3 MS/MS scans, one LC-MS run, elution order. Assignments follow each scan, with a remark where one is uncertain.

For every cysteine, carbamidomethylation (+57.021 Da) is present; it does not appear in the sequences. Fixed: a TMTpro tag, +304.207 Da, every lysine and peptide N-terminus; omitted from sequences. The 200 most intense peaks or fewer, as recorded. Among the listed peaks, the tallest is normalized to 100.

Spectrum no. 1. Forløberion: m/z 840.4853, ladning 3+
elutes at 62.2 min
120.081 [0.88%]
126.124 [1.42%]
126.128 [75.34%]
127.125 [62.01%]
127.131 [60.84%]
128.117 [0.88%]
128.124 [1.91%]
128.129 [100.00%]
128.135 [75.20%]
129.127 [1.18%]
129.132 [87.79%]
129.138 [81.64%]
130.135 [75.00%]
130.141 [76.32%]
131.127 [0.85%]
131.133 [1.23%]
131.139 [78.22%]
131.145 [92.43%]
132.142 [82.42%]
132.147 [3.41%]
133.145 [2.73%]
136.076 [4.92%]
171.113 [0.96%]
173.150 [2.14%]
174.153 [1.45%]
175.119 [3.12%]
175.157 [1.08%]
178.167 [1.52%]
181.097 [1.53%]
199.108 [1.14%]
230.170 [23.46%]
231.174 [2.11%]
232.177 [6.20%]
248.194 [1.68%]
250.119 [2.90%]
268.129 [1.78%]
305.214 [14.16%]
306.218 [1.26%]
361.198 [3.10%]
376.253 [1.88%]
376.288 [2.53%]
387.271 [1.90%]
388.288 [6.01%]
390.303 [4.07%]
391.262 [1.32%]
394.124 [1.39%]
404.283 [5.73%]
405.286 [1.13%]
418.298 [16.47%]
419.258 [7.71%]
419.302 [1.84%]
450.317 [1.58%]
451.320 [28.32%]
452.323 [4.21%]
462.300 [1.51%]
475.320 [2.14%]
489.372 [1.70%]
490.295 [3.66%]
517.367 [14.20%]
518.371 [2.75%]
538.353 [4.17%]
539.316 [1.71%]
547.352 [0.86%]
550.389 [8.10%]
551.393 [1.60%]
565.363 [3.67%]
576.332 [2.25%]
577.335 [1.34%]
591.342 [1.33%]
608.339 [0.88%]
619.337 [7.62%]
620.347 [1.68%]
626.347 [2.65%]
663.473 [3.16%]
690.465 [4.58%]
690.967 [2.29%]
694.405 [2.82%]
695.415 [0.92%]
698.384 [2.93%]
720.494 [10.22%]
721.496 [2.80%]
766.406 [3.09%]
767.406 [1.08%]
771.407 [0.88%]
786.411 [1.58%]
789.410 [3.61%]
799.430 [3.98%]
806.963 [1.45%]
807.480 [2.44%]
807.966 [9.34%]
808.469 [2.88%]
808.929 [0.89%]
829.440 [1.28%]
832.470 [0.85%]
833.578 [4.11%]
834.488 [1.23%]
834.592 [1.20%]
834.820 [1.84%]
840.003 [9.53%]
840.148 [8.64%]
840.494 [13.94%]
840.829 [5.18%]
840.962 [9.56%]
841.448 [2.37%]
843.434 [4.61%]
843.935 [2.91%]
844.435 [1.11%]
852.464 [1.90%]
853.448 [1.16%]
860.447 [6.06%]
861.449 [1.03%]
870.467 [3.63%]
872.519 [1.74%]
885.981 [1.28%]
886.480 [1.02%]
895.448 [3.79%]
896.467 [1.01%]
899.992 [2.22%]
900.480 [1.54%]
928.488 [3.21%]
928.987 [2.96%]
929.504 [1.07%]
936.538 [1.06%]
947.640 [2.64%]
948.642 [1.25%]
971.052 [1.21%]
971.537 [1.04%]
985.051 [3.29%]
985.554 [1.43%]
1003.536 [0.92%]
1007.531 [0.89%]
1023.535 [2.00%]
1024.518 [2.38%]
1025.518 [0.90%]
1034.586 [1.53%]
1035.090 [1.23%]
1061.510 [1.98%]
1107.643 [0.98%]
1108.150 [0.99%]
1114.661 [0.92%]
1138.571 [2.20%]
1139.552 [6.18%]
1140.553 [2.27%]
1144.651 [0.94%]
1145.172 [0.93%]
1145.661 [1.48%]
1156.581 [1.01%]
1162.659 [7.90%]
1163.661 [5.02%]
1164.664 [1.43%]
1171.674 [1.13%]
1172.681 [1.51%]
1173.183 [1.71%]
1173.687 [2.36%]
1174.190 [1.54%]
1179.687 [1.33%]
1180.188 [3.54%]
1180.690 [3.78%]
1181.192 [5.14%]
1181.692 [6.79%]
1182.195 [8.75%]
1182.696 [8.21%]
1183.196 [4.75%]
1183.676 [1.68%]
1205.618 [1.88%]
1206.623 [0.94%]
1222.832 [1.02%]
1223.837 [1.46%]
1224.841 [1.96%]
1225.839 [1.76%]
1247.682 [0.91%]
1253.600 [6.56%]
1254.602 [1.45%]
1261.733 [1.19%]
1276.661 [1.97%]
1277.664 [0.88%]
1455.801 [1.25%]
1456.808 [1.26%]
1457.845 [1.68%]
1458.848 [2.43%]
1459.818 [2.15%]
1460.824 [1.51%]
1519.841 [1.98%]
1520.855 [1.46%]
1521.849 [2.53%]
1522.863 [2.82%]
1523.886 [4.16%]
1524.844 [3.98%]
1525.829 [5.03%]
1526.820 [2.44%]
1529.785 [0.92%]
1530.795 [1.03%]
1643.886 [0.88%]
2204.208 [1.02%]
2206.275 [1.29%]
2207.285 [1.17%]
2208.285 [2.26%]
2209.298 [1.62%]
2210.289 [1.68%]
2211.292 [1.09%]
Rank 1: NAEFEEDKNLGLVK isolated at M+1
Confidence: almost certain, 99%
Stretches of unproven order: E6-D7
Labelled peaks: reporter ion at 128.13 | reporter ion at 131.15 | reporter ion at 129.13 | reporter ion at 132.14 | reporter ion at 129.14 | reporter ion at 131.14 | reporter ion at 130.14 | reporter ion at 126.13 | reporter ion at 128.14 | reporter ion at 130.14 | reporter ion at 127.13 | reporter ion at 127.13 | y1 at 451.32 | cleaved tag at 305.21 | y4 at 720.49 | prec³⁺ at 840.15 | y2 at 550.39 | b1 at 419.26 | b3 at 619.34 | b9²⁺ at 843.43 | y7²⁺ at 690.47 | y1 M+1 at 452.32 | y5 at 833.58 | b5 at 895.45 | b2 at 490.30 | reporter ion at 132.15 | b11²⁺ at 928.49 | y3 at 663.47 | b4 at 766.41 | b11²⁺ M+1 at 928.99 | b9²⁺ M+1 at 843.94 | y4 M+1 at 721.50 | reporter ion at 133.15 | y7²⁺ M+1 at 690.97 | reporter ion at 128.12 | y2 M+1 at 551.39 | b8²⁺ at 786.41 | a2 at 462.30 | reporter ion at 126.12 | a3 at 591.34 | a1 at 391.26 | cleaved tag M+1 at 306.22 | reporter ion at 131.13 | reporter ion at 129.13 | b9²⁺ M+2 at 844.44 | b4 M+1 at 767.41 | Imm-F at 120.08

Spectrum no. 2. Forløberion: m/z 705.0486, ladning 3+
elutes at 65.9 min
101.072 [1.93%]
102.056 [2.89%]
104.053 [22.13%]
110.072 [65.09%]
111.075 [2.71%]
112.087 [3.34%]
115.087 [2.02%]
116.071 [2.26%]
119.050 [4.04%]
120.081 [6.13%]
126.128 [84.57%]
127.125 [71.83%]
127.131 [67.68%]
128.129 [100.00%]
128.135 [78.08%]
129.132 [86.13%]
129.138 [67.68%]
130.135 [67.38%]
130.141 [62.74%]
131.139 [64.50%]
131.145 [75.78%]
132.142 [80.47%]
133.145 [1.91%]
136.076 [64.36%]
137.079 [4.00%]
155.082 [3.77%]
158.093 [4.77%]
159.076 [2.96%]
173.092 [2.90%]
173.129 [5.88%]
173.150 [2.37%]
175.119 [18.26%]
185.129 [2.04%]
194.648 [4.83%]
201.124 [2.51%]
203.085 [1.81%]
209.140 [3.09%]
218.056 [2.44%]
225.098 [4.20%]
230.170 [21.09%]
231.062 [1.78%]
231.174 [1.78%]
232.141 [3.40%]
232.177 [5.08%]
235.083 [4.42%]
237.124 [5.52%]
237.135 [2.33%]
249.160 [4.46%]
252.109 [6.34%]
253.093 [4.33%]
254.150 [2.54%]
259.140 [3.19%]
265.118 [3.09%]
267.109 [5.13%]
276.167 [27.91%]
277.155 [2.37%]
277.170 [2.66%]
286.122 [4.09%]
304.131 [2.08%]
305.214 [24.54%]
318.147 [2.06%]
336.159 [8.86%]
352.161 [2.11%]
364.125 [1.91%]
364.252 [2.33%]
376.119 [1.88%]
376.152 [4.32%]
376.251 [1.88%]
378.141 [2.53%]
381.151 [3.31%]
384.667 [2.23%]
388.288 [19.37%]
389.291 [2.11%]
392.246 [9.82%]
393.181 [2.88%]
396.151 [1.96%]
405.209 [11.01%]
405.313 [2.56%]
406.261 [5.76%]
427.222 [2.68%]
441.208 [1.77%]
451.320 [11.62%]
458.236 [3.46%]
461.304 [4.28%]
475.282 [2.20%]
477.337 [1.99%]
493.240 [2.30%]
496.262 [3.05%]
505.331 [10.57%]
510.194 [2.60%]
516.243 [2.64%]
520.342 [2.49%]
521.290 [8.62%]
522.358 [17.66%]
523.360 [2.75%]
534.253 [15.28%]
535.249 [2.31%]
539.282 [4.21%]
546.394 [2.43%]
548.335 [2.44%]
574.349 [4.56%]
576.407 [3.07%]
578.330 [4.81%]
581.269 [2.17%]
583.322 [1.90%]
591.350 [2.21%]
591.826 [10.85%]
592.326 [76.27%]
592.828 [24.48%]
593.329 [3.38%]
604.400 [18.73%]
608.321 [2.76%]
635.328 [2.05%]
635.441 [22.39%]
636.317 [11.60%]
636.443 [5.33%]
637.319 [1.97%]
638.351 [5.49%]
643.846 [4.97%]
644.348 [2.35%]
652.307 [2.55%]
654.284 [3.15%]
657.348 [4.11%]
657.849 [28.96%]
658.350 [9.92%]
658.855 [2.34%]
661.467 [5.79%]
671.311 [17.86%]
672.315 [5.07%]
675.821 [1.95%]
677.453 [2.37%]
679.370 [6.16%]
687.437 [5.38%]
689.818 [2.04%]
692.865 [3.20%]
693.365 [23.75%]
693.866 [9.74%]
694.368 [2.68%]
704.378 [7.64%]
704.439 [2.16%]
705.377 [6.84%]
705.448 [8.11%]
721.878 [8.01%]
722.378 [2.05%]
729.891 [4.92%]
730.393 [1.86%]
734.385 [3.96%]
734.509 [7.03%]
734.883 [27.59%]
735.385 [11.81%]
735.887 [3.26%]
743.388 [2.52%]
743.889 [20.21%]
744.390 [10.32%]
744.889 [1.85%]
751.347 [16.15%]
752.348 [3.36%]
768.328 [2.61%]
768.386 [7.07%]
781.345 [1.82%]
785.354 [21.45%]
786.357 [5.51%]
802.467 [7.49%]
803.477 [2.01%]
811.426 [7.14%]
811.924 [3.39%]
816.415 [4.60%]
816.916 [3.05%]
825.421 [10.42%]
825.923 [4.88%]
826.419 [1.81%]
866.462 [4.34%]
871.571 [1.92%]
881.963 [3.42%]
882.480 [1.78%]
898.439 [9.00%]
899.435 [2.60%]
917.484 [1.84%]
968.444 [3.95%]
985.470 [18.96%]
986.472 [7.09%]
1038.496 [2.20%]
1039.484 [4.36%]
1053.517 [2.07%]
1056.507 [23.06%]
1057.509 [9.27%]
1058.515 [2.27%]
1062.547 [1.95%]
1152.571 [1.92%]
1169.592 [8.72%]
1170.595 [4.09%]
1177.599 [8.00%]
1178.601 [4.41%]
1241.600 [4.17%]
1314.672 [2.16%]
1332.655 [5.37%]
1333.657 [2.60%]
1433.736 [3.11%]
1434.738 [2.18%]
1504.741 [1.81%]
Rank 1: SM(ox)VIDMEDHVLKA isolated at M+1
Confidence: about even, 60%
Labelled peaks: reporter ion at 128.13 | reporter ion at 129.13 | reporter ion at 126.13 | reporter ion at 132.14 | reporter ion at 128.14 | reporter ion at 131.15 | reporter ion at 127.13 | reporter ion at 127.13 | reporter ion at 129.14 | reporter ion at 130.14 | Imm-H at 110.07 | reporter ion at 131.14 | reporter ion at 130.14 | cleaved tag at 305.21 | y3 at 635.44 | Imm-M at 104.05 | y2 at 522.36 | y2-NH3 at 505.33 | b1 at 392.25 | b5-CH4SO at 802.47 | y4 at 734.51 | b3 at 638.35 | b4-CH4SO at 687.44 | y3 M+1 at 636.44 | b3-CH4SO at 574.35 | b5 at 866.46 | b2 at 539.28 | Imm-E at 102.06 | y2 M+1 at 523.36 | Imm-H M+1 at 111.08 | a1 at 364.25 | b2-CH4SO at 475.28 | b9²⁺ at 689.82 | b5-CH4SO M+1 at 803.48 | b7-CH4SO at 1062.55 | y5 at 871.57 | reporter ion at 133.15

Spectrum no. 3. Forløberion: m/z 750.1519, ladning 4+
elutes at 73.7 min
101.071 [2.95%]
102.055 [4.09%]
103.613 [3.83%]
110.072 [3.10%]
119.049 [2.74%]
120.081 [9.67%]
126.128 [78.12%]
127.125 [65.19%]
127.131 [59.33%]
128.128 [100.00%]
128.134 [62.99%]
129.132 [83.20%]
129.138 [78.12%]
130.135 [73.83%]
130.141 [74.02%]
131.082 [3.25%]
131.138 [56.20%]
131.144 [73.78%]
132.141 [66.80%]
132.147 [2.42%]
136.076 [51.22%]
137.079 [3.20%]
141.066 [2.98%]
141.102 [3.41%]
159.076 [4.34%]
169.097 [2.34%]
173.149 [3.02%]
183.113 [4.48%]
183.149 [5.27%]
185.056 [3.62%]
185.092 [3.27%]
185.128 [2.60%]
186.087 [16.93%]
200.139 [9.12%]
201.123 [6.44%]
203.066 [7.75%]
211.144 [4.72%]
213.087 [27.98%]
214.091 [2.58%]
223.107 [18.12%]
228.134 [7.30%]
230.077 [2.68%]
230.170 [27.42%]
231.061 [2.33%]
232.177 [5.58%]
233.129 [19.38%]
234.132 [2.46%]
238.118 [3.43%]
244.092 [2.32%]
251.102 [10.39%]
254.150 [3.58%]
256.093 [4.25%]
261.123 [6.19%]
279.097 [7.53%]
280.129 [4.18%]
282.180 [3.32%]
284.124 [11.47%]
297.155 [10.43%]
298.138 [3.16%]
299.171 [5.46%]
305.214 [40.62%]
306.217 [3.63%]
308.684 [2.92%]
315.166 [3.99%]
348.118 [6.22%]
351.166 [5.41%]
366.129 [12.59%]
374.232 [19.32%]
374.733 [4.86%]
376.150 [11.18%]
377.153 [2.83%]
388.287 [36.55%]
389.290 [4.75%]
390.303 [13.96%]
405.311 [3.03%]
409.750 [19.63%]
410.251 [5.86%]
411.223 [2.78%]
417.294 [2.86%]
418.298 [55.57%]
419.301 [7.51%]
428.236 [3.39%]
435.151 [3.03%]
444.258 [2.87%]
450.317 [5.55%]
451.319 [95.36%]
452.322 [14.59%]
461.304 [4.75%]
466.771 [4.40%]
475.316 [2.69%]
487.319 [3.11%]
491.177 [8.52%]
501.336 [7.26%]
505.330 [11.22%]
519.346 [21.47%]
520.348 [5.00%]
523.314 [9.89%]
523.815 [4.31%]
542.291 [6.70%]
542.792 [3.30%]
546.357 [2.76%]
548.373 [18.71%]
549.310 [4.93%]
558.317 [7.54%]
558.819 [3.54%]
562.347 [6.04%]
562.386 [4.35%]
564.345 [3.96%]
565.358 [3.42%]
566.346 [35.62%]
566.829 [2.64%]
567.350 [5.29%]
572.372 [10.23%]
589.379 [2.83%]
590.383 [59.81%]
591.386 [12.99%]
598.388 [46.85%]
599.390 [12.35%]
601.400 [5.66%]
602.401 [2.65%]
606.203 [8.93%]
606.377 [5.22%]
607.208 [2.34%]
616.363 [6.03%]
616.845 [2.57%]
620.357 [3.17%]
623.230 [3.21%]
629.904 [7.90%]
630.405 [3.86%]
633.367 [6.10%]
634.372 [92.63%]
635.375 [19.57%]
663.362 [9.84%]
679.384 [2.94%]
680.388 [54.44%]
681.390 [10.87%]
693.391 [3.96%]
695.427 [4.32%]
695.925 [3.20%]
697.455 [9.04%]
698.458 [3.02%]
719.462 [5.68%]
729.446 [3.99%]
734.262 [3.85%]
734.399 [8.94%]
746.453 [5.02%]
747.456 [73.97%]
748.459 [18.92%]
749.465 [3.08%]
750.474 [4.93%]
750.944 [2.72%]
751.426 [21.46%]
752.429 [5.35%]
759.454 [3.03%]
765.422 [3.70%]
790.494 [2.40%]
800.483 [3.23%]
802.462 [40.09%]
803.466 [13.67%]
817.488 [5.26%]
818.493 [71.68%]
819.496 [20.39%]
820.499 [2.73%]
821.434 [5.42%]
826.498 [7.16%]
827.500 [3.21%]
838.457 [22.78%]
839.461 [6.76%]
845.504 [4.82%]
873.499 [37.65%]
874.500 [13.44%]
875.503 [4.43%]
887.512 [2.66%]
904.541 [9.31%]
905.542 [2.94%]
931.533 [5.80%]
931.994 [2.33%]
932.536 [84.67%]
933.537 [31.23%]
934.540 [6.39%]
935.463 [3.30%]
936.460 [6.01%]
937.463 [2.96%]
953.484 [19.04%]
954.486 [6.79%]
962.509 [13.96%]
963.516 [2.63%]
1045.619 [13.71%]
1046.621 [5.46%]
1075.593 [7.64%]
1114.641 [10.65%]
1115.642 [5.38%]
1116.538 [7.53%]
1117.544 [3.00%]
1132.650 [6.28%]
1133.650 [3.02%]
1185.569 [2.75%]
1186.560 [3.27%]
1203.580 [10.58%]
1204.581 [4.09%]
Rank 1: ITAPDAPYDDDQMKEVFK isolated at M+2
Confidence: more likely than not, 80%
Other candidates: ITAPDAPYDDDQ(deam)MKEVFK isolated at M+1 [less likely, 20%]
Labelled peaks (first sequence): reporter ion at 128.13 | y1 at 451.32 | reporter ion at 129.13 | reporter ion at 126.13 | reporter ion at 129.14 | reporter ion at 130.14 | reporter ion at 130.14 | reporter ion at 131.14 | reporter ion at 132.14 | reporter ion at 127.13 | reporter ion at 128.13 | b3 at 590.38 | reporter ion at 127.13 | reporter ion at 131.14 | b1 at 418.30 | Imm-Y at 136.08 | y2 at 598.39 | cleaved tag at 305.21 | b5 at 802.46 | b6 at 873.50 | b2 at 519.35 | y1 M+1 at 452.32 | a1 at 390.30 | b5 M+1 at 803.47 | b6 M+1 at 874.50 | b3 M+1 at 591.39 | y2 M+1 at 599.39 | int. APD at 284.12 | int. PYD at 376.15 | b3-H2O at 572.37 | Imm-F at 120.08 | y3 at 697.46 | int. PYDDD at 606.20 | int. PYDD at 491.18 | y5²⁺ at 629.90 | b1 M+1 at 419.30 | b2-H2O at 501.34 | y4 at 826.50 | b2 M+1 at 520.35 | a6 at 845.50 | b6 M+2 at 875.50 | a3 at 562.39 | y6²⁺ at 695.43 | Imm-E at 102.06 | int. MKE at 693.39 | y5²⁺ M+1 at 630.41 | int. PYDDDQ at 734.26 | cleaved tag M+1 at 306.22 | y4 M+1 at 827.50 | Imm-Y M+1 at 137.08 | y6²⁺ M+1 at 695.93 | y7²⁺ at 759.45 | y3 M+1 at 698.46 | Imm-Q at 101.07 | int. PYD M+1 at 377.15 | reporter ion at 132.15 | int. PYDDD M+1 at 607.21 | y10²⁺ at 931.99

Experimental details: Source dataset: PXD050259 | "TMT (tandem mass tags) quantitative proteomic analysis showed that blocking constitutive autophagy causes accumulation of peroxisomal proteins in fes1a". Material from Arabidopsis thaliana was analysed. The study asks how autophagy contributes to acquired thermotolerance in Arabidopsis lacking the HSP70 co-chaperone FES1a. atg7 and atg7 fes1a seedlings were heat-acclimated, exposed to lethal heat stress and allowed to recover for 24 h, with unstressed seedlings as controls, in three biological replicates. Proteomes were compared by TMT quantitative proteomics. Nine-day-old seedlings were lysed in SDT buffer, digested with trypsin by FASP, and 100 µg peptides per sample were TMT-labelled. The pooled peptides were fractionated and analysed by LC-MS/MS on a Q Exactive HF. The sample: material: seedlings; medium: MS solid medium. Enzyme: trypsin. Which instrument and fragmentation? Q Exactive HF and HCD.